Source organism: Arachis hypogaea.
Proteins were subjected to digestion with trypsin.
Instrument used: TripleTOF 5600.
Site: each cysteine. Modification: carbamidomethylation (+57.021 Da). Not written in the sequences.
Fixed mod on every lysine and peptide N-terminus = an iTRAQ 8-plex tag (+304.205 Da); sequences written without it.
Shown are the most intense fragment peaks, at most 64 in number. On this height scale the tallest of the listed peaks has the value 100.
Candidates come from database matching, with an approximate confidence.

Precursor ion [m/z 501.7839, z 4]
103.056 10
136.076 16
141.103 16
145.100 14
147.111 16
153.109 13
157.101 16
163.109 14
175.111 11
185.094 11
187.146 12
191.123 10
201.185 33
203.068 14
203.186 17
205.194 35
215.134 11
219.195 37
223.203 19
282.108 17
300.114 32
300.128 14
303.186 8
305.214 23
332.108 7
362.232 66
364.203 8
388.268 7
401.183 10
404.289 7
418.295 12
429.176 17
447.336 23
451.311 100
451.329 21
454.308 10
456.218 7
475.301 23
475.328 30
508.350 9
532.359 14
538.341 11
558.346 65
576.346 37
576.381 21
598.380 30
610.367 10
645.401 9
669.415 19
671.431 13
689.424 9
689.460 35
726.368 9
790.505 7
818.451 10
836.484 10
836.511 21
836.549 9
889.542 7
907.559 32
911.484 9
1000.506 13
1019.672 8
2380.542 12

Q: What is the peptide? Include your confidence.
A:
  GLTIFAPSDEAFK (prob. 99%)

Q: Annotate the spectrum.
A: {"451.311": "y_1", "362.232": "b_1", "558.346": "b_3-H2O", "689.460": "b_4", "300.114": "internal PSD", "907.559": "b_6", "598.380": "y_2", "836.511": "b_5", "669.415": "y_3", "282.108": "internal PSD-H2O", "671.431": "b_4-H2O", "1000.506": "y_6", "332.108": "internal SDE", "889.542": "b_6-H2O"}

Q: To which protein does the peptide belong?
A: FAS1 domain-containing protein (Ahy_A04g018545, A0A445DDZ5), residues 218 to 230 (not unique: other genes encoding it, 1).